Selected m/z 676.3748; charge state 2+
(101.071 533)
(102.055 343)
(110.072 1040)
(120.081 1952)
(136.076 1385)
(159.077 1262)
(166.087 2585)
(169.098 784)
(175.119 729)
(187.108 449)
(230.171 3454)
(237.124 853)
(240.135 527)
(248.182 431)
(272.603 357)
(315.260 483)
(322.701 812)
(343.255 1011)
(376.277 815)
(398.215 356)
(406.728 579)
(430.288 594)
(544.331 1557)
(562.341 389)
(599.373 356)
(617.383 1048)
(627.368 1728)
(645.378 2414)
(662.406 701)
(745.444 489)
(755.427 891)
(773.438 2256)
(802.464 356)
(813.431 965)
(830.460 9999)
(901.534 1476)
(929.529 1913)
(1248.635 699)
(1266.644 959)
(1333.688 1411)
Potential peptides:
* (tmt)-LSNTQGVVSAF	very strong
Chemical formula: C57[13C]4H99N14[15N]O19; Theoretical neutral mass: 1350.7346 Da; Precursor mass error: +0.3 ppm; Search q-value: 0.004; Residues the ladder does not order: V8-S9
Assigned peaks:
  101.071 immonium Q
  120.081 immonium F
  159.077 int. SA
  166.087 y1
  169.098 int. VS-H2O
  187.108 int. VS
  230.171 intact tag
  237.124 y2
  315.260 a1
  343.255 b1
  430.288 b2
  544.331 b3
  617.383 a4
  627.368 b4-H2O
  645.378 b4
  745.444 a5
  755.427 b5-H2O
  773.438 b5
  802.464 a6
  813.431 b6-NH3
  830.460 b6
  901.534 a7
  929.529 b7

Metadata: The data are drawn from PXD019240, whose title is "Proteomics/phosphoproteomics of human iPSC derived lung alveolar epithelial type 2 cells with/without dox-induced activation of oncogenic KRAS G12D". Taxonomy: Homo sapiens. Conditions of this sample: strain: iPSC line with NKX2-1 GFP and SFTPC tdTomato reporters; material: iPSC-derived alveolar epithelial type 2 cells; genotype: doxycycline-inducible KRAS G12D in AAVS1; extract: whole proteome; tmt mix: doxycycline vs vehicle. The proteins had been digested by trypsin. MS used: Q Exactive HF-X. Multiply charged fragments may be listed at their singly charged m/z, since the data were charge-deconvoluted.